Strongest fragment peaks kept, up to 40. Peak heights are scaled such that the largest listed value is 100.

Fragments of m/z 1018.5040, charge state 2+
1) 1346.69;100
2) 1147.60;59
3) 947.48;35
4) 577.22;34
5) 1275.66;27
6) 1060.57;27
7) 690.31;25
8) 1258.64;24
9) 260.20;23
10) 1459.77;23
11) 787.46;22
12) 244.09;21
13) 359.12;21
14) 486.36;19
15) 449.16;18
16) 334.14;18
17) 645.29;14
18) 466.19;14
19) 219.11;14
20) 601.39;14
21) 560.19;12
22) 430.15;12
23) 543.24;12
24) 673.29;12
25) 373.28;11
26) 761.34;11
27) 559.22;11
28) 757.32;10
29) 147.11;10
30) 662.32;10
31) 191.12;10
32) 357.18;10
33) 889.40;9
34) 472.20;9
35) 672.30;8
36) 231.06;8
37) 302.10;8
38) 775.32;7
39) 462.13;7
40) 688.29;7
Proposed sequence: FADDQIAQSLC[+57.0215]GEDLIIK
ID confidence: 99%
Competing matches: none
Formula: C88H142N22O31S | Protein match: TAR DNA-binding protein 43 (TARDBP, Q13148) | Location: 234-251
Peak identities: 147.11 (y1+); 191.12 (a2+); 219.11 (b2+); 231.06 (int. DD); 244.09 (int. DQ); 260.20 (y2+); 302.10 (int. ADD); 334.14 (b3+); 357.18 (int. DQI); 359.12 (int. DDQ); 373.28 (y3+); 430.15 (int. ADDQ); 449.16 (b4+); 462.13 (int. C[+57.0215]GED); 472.20 (int. DDQI); 486.36 (y4+); 559.22 (b5-H2O+); 560.19 (b5-NH3+); 577.22 (b5+); 601.39 (y5+); 672.30 (b6-H2O+); 673.29 (b6-NH3+); 690.31 (b6+); 761.34 (b7+); 787.46 (y7+); 889.40 (b8+); 947.48 (y8+); 1060.57 (y9+); 1147.60 (y10+); 1258.64 (y11-NH3+); 1275.66 (y11+); 1346.69 (y12+); 1459.77 (y13+)

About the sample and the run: The sample comes from Homo sapiens. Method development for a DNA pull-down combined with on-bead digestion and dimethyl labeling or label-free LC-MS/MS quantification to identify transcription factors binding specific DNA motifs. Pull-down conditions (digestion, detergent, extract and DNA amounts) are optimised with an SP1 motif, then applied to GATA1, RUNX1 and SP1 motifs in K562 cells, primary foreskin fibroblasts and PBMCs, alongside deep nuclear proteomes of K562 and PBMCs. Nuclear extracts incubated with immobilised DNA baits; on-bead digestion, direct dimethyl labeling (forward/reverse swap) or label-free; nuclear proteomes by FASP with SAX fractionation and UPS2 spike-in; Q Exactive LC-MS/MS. The sample: strain: K562; treatment: none (nuclear proteome); extract: nuclear extract, FASP digest; method: label-free, SAX fractionation; fraction: SAX pH 3. Which fragmentation method? HCD.